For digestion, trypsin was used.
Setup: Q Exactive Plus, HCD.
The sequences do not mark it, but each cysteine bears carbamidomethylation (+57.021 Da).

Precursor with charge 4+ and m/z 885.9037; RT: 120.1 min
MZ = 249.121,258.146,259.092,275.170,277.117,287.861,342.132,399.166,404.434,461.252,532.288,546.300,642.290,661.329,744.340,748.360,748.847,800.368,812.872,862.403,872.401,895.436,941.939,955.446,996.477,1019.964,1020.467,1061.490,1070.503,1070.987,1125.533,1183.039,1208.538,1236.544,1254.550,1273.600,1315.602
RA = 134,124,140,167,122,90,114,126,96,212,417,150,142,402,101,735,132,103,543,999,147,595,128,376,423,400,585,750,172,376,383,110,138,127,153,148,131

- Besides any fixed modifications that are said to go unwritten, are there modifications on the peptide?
  No.

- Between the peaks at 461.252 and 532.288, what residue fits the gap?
  The separation is 71.036, consistent with alanine (A) at residue mass 71.037.

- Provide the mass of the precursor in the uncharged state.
  3539.586 Da, found by subtracting 1.00728 from the m/z and multiplying the difference by 4.

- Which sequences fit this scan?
  DGADREPLYEHVNQVWETFEETFSEAWQK - confident, 99%

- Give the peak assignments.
  249.121 -> internal TF; 258.146 -> y2-NH3; 259.092 -> internal EE; 275.170 -> y2; 277.117 -> internal FE; 461.252 -> y3; 532.288 -> y4; 642.290 -> b11(2+); 661.329 -> y5; 748.360 -> y6; 748.847 -> b13(2+); 812.872 -> b14(2+); 862.403 -> b15(2+); 895.436 -> y7; 955.446 -> b16(2+); 996.477 -> y8; 1019.964 -> b17(2+); 1020.467 -> b17(2+)+i; 1061.490 -> y25(3+); 1070.503 -> b18(2+); 1070.987 -> y17-H2O(2+); 1125.533 -> y9; 1208.538 -> b20(2+); 1236.544 -> y10-H2O; 1254.550 -> y10

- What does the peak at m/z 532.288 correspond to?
  m/z 532.288 is y4: the last 4 residues (AWQK), charge 1+.

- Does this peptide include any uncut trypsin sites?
  1 in total, after R5.

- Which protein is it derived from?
  Methylthioribose kinase (mtnK, O31663, Bacillus subtilis), residues 278 to 306.

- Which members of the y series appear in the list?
  y2, y3, y4, y5, y6, y7, y8, y9, y10 and y25.